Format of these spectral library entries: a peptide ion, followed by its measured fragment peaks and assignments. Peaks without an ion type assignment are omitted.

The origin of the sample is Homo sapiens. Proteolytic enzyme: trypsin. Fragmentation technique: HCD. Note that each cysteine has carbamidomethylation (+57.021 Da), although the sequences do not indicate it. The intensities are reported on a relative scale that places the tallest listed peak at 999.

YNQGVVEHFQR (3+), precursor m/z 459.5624
110.072	200	immonium H
112.088	30	immonium R-NH3
120.081	117	immonium F
129.102	292	internal GV-CO
136.076	999	immonium Y
157.097	29	internal GV
158.093	45	y1-NH3
171.149	55	internal VV-CO
175.119	345	y1
199.145	16	internal VV
243.109	54	internal NQ
256.166	16	internal GVV
261.086	66	b2-NH3
278.114	64	b2
286.152	17	y2-NH3
294.156	54	y4++
300.129	17	internal NQG
303.177	87	y2
408.211	42	y6++
450.246	161	y3
486.258	39	y8++
541.281	17	y9-H2O++
587.306	239	y4
698.341	36	y5-H2O
716.347	190	y5
815.417	157	y6
914.487	17	y7
971.509	36	y8
Confidence in the match: firm

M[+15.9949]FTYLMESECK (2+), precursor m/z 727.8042
102.056	103	immonium E
120.081	157	immonium F
129.102	411	y1-H2O
133.043	116	immonium C(cam)
136.076	369	immonium Y
147.113	141	y1
267.116	999	a2
289.133	97	y2-H2O
295.111	767	b2
307.143	376	y2
378.148	213	b3-H2O
396.159	385	b3
523.218	214	y4
652.262	203	y5
695.803	177	prec-CH4SO++
783.299	605	y6
896.381	379	y7
1059.442	518	y8
1160.501	629	y9
Confidence in the match: firm